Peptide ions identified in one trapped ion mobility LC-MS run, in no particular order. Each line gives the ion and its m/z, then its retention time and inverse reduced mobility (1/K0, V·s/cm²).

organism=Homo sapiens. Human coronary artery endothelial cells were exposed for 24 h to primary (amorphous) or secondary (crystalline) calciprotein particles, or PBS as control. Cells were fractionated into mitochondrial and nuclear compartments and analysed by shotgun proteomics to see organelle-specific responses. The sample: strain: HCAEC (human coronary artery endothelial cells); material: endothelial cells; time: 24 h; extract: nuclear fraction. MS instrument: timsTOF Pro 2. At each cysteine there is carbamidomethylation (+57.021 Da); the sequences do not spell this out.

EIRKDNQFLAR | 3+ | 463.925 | 10.1 min | 0.790
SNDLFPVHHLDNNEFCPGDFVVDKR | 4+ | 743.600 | 37.6 min | 0.959
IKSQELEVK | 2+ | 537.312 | 9.2 min | 0.884
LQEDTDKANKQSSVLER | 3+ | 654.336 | 9.4 min | 0.857
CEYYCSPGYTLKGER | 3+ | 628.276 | 17.6 min | 0.902
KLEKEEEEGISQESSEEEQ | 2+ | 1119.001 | 10.9 min | 1.174
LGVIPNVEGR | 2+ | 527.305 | 25.4 min | 0.856
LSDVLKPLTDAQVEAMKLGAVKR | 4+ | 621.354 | 38.7 min | 0.880
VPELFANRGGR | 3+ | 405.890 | 16.2 min | 0.700
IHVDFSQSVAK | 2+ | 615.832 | 18.3 min | 0.928
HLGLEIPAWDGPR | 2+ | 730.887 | 36.6 min | 1.038
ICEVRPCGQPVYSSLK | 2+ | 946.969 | 19.7 min | 1.136
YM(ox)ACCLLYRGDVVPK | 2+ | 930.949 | 27.0 min | 1.127
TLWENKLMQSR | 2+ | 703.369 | 22.7 min | 1.002
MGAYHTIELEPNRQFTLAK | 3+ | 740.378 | 28.8 min | 0.967
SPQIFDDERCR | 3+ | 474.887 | 13.2 min | 0.778
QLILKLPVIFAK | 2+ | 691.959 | 45.7 min | 1.048
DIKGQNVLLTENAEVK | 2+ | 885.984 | 24.1 min | 1.099
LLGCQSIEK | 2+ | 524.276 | 14.7 min | 0.865
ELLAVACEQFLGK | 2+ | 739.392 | 40.2 min | 1.029
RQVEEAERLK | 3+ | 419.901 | 7.5 min | 0.751
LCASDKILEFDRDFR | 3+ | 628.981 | 31.6 min | 0.882
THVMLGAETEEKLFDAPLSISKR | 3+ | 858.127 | 35.7 min | 1.078
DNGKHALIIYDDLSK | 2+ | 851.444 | 24.5 min | 1.072
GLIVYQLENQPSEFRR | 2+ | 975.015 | 32.4 min | 1.159
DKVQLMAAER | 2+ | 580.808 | 12.8 min | 0.901
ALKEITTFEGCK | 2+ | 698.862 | 17.7 min | 0.986
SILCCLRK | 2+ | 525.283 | 14.0 min | 0.873
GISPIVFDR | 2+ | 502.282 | 29.4 min | 0.817
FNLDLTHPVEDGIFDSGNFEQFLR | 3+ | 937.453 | 51.4 min | 0.998
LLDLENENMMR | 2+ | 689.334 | 31.9 min | 0.978
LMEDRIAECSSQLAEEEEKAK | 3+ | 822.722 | 25.5 min | 1.037
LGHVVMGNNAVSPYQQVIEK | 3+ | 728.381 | 27.6 min | 0.891
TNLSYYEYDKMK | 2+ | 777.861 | 19.0 min | 1.061
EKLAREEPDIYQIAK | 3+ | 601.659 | 19.9 min | 0.866
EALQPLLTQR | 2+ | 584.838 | 24.5 min | 0.892
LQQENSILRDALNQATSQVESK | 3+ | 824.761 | 38.2 min | 0.942
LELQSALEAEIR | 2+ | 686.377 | 37.8 min | 0.998
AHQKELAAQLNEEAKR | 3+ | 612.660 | 9.1 min | 0.898
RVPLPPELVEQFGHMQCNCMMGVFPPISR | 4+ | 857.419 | 50.1 min | 0.929
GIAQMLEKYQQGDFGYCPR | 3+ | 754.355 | 39.4 min | 0.987
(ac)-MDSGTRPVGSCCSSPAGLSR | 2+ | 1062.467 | 20.4 min | 1.165
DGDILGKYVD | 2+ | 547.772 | 29.5 min | 0.856
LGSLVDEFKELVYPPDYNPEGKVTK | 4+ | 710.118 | 46.4 min | 0.927
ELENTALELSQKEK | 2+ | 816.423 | 19.2 min | 1.099
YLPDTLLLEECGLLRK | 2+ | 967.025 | 44.3 min | 1.234
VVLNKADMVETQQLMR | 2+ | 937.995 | 27.2 min | 1.158
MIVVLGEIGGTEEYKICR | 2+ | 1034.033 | 38.7 min | 1.271
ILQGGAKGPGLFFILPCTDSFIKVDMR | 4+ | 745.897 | 50.5 min | 0.943
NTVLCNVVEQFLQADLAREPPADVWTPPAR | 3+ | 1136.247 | 52.6 min | 1.113
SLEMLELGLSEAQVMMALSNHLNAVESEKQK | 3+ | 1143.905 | 52.4 min | 1.254
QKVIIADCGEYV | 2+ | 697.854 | 25.6 min | 0.969
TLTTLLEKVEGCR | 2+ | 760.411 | 33.8 min | 1.056
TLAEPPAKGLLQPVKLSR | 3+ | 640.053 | 28.2 min | 0.931
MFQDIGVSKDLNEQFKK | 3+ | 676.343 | 27.0 min | 0.931
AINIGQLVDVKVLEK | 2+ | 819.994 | 42.5 min | 1.132
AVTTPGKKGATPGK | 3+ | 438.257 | 6.9 min | 0.759
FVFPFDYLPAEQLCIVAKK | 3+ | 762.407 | 51.2 min | 0.998
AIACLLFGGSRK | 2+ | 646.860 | 26.5 min | 0.992
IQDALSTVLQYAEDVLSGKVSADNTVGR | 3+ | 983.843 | 54.4 min | 1.028
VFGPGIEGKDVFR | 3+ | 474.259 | 26.7 min | 0.768
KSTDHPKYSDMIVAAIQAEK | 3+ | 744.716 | 28.8 min | 0.924
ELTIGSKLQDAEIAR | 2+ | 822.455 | 25.9 min | 1.101
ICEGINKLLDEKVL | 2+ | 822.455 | 37.6 min | 1.075
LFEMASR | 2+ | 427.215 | 18.0 min | 0.772
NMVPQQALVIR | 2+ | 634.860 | 28.6 min | 0.931